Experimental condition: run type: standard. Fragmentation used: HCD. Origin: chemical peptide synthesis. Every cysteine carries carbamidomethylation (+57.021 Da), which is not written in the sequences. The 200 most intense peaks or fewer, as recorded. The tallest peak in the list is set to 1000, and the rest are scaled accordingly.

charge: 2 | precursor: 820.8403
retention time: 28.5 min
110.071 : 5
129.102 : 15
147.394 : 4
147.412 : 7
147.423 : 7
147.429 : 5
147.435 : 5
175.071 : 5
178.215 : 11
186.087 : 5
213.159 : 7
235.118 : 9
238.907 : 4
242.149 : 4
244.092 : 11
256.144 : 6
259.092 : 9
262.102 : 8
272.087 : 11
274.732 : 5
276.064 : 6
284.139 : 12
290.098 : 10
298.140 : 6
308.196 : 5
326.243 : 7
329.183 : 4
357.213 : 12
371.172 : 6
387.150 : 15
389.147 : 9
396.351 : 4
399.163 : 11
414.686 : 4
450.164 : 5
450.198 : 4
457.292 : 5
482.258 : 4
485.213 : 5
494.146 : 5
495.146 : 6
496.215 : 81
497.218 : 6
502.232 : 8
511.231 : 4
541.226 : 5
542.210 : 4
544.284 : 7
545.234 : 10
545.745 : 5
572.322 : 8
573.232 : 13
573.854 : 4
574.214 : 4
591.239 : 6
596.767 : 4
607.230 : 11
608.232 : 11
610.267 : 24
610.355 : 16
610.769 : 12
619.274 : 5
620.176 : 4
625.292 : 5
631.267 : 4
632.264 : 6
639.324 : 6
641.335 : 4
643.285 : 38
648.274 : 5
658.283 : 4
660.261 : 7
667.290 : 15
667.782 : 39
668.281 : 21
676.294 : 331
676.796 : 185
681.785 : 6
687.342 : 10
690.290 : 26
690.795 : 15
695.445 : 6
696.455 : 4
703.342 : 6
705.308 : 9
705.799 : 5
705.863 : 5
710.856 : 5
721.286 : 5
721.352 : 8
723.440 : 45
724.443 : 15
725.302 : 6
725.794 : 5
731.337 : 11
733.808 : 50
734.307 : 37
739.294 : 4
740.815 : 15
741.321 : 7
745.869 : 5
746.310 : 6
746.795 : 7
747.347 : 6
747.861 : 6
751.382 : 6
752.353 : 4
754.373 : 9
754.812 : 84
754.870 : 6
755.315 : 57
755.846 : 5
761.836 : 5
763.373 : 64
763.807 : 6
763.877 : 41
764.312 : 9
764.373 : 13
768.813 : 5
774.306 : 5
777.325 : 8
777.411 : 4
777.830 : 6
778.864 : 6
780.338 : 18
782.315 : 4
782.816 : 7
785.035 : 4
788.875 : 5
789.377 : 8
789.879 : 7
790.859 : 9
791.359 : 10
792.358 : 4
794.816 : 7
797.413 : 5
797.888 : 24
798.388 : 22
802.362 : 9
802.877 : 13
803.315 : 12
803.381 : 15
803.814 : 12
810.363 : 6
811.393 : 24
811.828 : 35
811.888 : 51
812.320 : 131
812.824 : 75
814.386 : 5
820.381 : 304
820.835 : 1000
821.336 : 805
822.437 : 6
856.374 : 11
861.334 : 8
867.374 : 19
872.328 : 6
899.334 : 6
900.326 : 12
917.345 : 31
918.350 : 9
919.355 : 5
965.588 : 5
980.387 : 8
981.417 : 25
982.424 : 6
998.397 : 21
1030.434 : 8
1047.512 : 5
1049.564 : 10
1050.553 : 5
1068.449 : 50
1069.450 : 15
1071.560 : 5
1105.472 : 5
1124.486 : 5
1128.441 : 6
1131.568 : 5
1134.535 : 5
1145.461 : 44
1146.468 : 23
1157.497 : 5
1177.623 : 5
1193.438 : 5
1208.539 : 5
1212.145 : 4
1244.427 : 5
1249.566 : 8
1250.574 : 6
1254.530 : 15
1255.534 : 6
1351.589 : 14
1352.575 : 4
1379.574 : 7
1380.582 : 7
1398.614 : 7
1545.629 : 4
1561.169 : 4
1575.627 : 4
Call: SSDPWSNSHFPHEN (prob. 99%)
PTMs: none | Neutral mass: 1639.666 Da | Residues whose order the peaks leave open: none
Fragment annotation: 110.071 (imm. H) | 175.071 (b2+) | 235.118 (int. PH) | 244.092 (y2-H2O+) | 256.144 (int. PW-CO) | 262.102 (y2+) | 272.087 (b3-H2O+) | 284.139 (int. PW) | 290.098 (b3+) | 371.172 (int. PWS) | 387.150 (b4+) | 399.163 (y3+) | 485.213 (int. PWSN) | 496.215 (y4+) | 497.218 (y4+ 13C) | 511.231 (int. FPHE) | 545.234 (a5+) | 573.232 (b5+) | 632.264 (a6+) | 643.285 (y5+) | 660.261 (b6+) | 667.290 (y11-H2O++) | 667.782 (y11-NH3++) | 668.281 (y11-NH3++ 13C) | 676.294 (y11++) | 676.796 (y11++ 13C) | 681.785 (b12-NH3++) | 690.290 (b12++) | 690.795 (b12++ 13C) | 725.302 (y12-NH3++) | 733.808 (y12++) | 734.307 (y12++ 13C) | 746.310 (b13-NH3++) | 754.812 (b13++) | 755.315 (b13++ 13C) | 768.813 (y13-NH3++) | 774.306 (b7+) | 777.325 (y13++) | 777.830 (y13++ 13C) | 780.338 (y6+) | 811.828 (prec-H2O++) | 812.320 (prec-NH3++) | 812.824 (prec-NH3++ 13C) | 820.835 (prec++) | 821.336 (prec++ 13C) | 861.334 (b8+) | 867.374 (y7+) | 980.387 (b9-H2O+) | 981.417 (y8+) | 982.424 (y8+ 13C) | 998.397 (b9+) | 1068.449 (y9+) | 1069.450 (y9+ 13C) | 1128.441 (b10-NH3+) | 1145.461 (b10+) | 1146.468 (b10+ 13C) | 1254.530 (y10+) | 1255.534 (y10+ 13C) | 1351.589 (y11+) | 1379.574 (b12+) | 1380.582 (b12+ 13C)